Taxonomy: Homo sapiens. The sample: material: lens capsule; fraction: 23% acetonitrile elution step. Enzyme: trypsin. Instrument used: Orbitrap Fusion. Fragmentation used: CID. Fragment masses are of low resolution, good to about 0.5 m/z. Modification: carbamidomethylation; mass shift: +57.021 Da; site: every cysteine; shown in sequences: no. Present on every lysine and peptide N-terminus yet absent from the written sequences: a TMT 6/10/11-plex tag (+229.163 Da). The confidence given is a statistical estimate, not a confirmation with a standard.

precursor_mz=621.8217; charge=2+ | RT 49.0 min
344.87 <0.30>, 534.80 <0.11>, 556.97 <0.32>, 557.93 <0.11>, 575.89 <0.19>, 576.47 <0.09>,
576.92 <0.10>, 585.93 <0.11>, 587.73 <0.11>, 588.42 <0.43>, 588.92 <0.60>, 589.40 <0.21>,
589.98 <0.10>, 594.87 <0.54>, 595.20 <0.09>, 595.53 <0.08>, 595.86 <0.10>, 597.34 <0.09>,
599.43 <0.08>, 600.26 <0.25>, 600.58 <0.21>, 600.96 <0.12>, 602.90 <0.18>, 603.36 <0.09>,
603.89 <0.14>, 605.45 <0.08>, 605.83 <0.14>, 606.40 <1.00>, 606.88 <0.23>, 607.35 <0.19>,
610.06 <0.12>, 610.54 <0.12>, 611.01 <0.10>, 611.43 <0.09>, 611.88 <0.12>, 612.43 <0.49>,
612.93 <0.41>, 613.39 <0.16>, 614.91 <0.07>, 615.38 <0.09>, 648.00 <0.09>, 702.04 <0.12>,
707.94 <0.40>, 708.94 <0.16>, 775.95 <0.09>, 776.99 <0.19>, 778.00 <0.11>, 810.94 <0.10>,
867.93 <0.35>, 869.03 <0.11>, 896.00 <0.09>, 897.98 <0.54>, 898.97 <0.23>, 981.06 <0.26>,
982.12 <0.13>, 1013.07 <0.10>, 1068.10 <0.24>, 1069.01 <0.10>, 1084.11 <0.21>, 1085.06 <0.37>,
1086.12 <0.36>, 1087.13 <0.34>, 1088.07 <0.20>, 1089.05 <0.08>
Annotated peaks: y4 (534.80), y5 (648.00), y6 (810.94), y7 (897.98), b1 (344.87), b3 (594.87), b4 (707.94), b5 (867.93), b6 (981.06), b7 (1068.10), precursor-18^2 (612.43), b4 M+1 (708.94), b5 M+1 (869.03), y7 M+1 (898.97), b6 M+1 (982.12), b7 M+1 (1069.01)
Possible identities:
#1 DSYLCLSR [very strong]
Modified residues: only the fixed ones
Molecular formula: C50[13C]4H88N13[15N]O17S
Calculated monoisotopic mass: 1241.6277 Da
Precursor mass error: +0.9 ppm
Backbone bonds with an ion: 7 of 7
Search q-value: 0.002
From protein: Leucine-rich repeat LGI family member 3 (LGI3, Q8N145)
Neutral mass: 1241.629 Da